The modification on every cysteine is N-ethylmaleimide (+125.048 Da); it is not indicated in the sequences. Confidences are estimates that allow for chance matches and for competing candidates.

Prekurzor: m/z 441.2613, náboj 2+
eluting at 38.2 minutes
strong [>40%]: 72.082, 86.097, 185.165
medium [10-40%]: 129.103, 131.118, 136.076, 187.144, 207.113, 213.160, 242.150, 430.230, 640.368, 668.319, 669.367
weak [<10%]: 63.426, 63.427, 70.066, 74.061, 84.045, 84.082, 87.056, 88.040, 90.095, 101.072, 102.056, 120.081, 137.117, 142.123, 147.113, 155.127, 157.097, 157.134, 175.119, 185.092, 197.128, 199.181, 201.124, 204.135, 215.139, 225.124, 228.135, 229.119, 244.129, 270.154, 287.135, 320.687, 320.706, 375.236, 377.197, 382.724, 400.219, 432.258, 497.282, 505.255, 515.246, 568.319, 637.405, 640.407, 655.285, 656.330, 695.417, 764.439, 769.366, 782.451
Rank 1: VLTANLDK(+8.01)
Posterior probability: 0.90
Error: -3.3 ppm; Share of listed intensity explained: 58%; Bond coverage: 6 of 7; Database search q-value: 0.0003
Interpreted peaks: y1 = 155.127; y2 = 270.154; y4 = 497.282; y5 = 568.319; y6 = 669.367; y7 = 782.451; b2 = 213.160; y1-H2O = 137.117; y7-H2O = 764.439; y7-H2O++ = 382.724; a2 = 185.165; parent-H2O++ = 432.258; internal LT-CO = 187.144; internal LT-H2O = 197.128; internal LD-CO = 201.124; internal LT = 215.139; internal NL = 228.135; internal LD = 229.119; internal TAN = 287.135; internal LTAN = 400.219; imm V = 72.082; imm T = 74.061; imm L/I = 86.097; imm N = 87.056; imm D = 88.040

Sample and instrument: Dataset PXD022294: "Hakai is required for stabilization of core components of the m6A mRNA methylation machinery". Source organism: Drosophila melanogaster. Experimental condition: strain: S2R+; material: cells; silac mix: Hakai knockdown (heavy) vs lacZ control knockdown (light), forward. Protease: trypsin. Acquisition details: instrument Q Exactive Plus, fragmentation HCD.